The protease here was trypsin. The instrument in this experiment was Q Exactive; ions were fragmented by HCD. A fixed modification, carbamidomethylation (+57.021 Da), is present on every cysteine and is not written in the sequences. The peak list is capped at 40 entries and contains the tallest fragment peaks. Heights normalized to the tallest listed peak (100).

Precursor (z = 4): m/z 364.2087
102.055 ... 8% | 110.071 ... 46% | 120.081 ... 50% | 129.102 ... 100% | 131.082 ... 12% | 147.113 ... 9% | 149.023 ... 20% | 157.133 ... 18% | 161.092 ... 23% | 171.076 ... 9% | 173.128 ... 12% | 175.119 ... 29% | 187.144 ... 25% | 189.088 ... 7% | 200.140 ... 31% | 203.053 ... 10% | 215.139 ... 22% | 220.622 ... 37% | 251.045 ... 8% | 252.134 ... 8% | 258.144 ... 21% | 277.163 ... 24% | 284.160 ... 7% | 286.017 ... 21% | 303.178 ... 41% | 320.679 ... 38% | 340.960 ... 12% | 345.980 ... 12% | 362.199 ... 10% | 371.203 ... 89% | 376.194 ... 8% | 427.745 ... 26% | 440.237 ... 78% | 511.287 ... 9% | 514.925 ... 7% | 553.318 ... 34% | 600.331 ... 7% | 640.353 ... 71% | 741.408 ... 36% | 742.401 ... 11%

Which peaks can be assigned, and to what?
175.12 [y1 +R]; 303.18 [y2 +Q]; 440.24 [y3 +H]; 220.62 [y3 2+]; 553.32 [y4 +L]; 277.16 [y4 2+]; 640.35 [y5 +S]; 320.68 [y5 2+]; 741.41 [y6 +T]; 371.20 [y6 2+]; 427.75 [y7 2+ +L]; 200.14 [b2 +AK]; 600.33 [b6]; 362.20 [y6-H2O 2+]; 511.29 [b5-H2O]; 161.09 [int. TS-CO]; 171.08 [int. TS-H2O]; 187.14 [int. LT-CO]; 189.09 [int. TS]; 215.14 [int. LT]; 102.06 [imm E]; 110.07 [imm H]

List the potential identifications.
AKIESALTSLHQR
Match confidence: 99%

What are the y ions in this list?
y1, y2, y3, y4, y5, y6 and y7.